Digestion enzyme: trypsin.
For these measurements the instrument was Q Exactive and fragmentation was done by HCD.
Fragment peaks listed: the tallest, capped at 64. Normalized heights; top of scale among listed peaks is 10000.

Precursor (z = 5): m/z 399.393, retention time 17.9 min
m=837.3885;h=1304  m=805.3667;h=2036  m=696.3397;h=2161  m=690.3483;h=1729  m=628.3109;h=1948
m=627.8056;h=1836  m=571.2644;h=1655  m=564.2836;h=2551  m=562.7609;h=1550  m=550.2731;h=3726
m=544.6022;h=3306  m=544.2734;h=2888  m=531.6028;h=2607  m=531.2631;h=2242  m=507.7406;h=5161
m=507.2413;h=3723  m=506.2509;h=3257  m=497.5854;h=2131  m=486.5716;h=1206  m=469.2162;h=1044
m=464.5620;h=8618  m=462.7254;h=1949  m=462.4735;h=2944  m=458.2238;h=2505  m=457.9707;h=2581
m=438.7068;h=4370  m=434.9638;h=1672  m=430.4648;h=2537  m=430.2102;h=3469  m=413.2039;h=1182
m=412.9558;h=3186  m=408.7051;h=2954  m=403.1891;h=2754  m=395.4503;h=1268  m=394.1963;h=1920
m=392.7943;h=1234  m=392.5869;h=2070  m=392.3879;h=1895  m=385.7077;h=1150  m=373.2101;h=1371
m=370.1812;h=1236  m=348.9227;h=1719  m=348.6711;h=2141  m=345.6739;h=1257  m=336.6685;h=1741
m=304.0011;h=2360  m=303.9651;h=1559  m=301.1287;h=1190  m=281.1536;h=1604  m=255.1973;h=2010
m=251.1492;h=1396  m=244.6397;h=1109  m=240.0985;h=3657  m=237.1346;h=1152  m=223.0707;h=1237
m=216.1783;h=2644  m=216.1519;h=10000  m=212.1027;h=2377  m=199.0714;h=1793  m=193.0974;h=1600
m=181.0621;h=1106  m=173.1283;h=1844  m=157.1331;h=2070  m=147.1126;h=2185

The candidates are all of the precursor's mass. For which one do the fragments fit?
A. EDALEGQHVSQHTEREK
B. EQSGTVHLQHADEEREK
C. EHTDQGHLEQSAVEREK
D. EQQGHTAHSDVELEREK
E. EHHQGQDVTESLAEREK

B
Matched fragment ions of the b and y series: 2 for A, 15 for B, 2 for C, 2 for D and 3 for E.

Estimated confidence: 0.99
Interpreted peaks:
147.1126	y1 +K
281.1536	y4^2 +ERE
690.3483	y5 +E
345.6739	y5^2
805.3667	y6 +D
403.1891	y6^2
438.7068	y7^2 +A
507.2413	y8^2 +H
571.2644	y9^2 +Q
627.8056	y10^2 +L
696.3397	y11^2 +H
464.5620	y11^3
497.5854	y12^3 +V
531.2631	y13^3 +T
550.2731	y14^3 +G
544.2734	y4-NH3
336.6685	y5-H2O^2
562.7609	y9-NH3^2
240.0985	b2-H2O
628.3109	y10^2 isotope